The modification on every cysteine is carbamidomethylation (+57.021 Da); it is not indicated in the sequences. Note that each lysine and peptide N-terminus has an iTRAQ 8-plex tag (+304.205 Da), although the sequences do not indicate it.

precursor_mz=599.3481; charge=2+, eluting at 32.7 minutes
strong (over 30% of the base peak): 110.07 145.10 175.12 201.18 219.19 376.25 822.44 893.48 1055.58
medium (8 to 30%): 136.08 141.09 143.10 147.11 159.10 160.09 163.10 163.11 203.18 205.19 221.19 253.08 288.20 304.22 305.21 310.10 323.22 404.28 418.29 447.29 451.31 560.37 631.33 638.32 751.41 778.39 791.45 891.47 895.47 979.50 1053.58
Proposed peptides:
#1 AALTSFQR, almost certain
Mods: only the fixed ones
Chemical formula: C46[13C]7H88N15[15N]O15
Calculated monoisotopic mass: 1196.6820 Da
Matched intensity: 19%
Protein: COP9 signalosome complex subunit 2 (C7M84_008313, A0A3R7SSM7)
Measured neutral mass: 1196.682 Da
Residues whose order the peaks leave open: T4-Q7
Explained peaks: 175.12: y1; 638.32: y5; 751.41: y6; 822.44: y7; 376.25: b1; 447.29: b2; 560.37: b3

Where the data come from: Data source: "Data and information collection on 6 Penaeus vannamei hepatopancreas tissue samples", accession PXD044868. The sample under study is from Penaeus vannamei. Recorded for this sample: material: hepatopancreas; treatment: white spot syndrome virus infection; time: 12 h post infection. Peptides were generated by digestion with trypsin. Instrument used: Q Exactive HF.